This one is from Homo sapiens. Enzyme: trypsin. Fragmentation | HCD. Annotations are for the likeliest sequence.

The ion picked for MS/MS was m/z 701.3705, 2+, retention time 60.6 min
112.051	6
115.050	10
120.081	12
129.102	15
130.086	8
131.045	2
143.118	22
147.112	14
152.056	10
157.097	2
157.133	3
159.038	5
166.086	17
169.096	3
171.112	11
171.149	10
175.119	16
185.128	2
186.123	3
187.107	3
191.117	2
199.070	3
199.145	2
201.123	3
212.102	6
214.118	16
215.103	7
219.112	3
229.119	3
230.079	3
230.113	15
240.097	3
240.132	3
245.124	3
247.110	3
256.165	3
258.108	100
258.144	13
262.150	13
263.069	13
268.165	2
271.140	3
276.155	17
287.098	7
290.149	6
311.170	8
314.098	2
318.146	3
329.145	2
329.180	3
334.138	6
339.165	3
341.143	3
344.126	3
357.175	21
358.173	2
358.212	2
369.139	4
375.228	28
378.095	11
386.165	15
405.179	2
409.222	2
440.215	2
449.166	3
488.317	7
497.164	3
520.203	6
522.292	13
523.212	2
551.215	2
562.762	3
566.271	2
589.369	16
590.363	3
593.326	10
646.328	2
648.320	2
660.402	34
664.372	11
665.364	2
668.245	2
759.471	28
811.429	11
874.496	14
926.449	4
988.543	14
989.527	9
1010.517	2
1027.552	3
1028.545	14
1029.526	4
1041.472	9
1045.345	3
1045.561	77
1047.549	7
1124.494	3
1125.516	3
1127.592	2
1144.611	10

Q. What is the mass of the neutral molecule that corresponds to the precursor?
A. Computed: 1400.726 Da. Method: (m/z − 1.00728) × 2.

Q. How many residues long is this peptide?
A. Its length is 13 residues.

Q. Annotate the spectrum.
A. 129.102 internal VG-CO, 131.045 a1, 143.118 internal VA-CO, 157.097 internal VG, 159.038 b1, 171.112 internal VA, 171.149 internal VV-CO, 175.119 y1, 187.107 internal DV-CO, 199.145 internal VV, 201.123 internal LS, 215.103 internal DV, 230.113 a2, 240.097 b2-H2O, 245.124 y2-NH3, 256.165 internal VVG, 258.108 b2, 262.150 y2, 271.140 internal VGN, 287.098 internal GND, 329.145 internal NDV, 329.180 a3, 339.165 b3-H2O, 357.175 b3, 386.165 internal VGND, 488.317 y4, 589.369 y5, 660.402 y6, 759.471 y7, 874.496 y8, 988.543 y9, 1027.552 y10-H2O, 1045.561 y10, 1127.592 y11-NH3

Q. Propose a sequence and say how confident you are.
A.
1) (+43.01)-DVVGNDVATILSR (prob. 0.99)

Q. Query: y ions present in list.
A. y1, y2, y4, y5, y6, y7, y8, y9 and y10.